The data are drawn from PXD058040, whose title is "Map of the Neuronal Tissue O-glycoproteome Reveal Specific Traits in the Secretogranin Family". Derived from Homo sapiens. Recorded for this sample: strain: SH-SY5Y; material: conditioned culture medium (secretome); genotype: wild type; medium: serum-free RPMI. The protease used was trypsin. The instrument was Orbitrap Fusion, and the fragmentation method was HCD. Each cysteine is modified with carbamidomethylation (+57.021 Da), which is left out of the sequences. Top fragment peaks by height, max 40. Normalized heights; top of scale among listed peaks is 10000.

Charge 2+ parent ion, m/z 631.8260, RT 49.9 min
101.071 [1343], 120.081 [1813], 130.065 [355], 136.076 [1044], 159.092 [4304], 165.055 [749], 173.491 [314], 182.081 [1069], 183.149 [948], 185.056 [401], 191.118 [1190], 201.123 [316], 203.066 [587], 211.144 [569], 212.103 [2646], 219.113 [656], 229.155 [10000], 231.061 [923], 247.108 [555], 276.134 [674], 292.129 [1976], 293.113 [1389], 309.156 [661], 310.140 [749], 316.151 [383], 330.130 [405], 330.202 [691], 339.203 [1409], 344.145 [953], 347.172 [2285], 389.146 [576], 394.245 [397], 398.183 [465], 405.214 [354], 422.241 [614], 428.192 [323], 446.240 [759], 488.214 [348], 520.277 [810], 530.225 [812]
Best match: AFQVWSDVTPL
Confidence in the match: 0.99
Modified residues: none
Theoretical neutral mass: 1261.6343 Da
Backbone bonds with an ion: 5 of 10
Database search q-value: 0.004
Taxon: Homo sapiens
Measured neutral mass: 1261.637 Da
Cleavage: one end was not made by the enzyme
Order taken from the database: A1-F2, W5-V8, P10-L11
Assignments:
* 229.155 = y2
* 159.092 = Imm-W
* 347.172 = b3
* 120.081 = Imm-F
* 101.071 = Imm-Q
* 191.118 = a2
* 446.240 = b4
* 330.202 = y3
* 276.134 = internal-FQ
* 219.113 = b2
* 203.066 = internal-SD
* 389.146 = internal-WSD
* 211.144 = y2-H2O
* 185.056 = internal-SD-H2O
* 316.151 = internal-DVT
* 488.214 = internal-VWSD
* 201.123 = internal-VT